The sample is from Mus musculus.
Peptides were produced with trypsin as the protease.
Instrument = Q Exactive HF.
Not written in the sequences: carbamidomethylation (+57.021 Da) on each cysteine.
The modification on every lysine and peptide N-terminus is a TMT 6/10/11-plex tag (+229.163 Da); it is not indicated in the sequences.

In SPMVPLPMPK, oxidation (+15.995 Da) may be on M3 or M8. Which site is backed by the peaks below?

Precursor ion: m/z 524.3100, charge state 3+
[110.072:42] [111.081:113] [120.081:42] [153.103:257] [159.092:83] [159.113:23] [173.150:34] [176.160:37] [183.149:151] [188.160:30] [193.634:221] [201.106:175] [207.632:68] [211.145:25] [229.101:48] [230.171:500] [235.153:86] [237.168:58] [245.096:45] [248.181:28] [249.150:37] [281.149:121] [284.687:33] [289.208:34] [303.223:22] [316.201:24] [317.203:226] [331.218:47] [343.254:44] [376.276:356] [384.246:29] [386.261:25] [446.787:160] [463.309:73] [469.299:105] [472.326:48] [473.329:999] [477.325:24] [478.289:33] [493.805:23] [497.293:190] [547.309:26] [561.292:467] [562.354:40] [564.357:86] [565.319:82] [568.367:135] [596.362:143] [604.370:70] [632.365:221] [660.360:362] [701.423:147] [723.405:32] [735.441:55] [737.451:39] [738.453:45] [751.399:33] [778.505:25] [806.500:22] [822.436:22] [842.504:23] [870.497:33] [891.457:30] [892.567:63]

M3 is the modified position, so the peptide reads SPM(ox)VPLPMPK. The signal assigned to b3 at 561.292, b4 at 660.360 and y4 at 701.423 is compatible with M3 and not with M8.

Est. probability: 0.99
What each peak is:
m/z 376.276: y1
m/z 473.329: y2
m/z 237.168: y2++
m/z 604.370: y3
m/z 701.423: y4
m/z 317.203: b1
m/z 561.292: b3
m/z 660.360: b4
m/z 870.497: b6
m/z 497.293: b3-CH4SO
m/z 596.362: b4-CH4SO
m/z 806.500: b6-CH4SO
m/z 289.208: a1
m/z 386.261: a2
m/z 632.365: a4
m/z 842.504: a6
m/z 183.149: int(PL-CO)
m/z 201.106: int(PM-CO)
m/z 211.145: int(PL)
m/z 229.101: int(PM)
m/z 245.096: int(PM(ox))
m/z 230.171: tag ion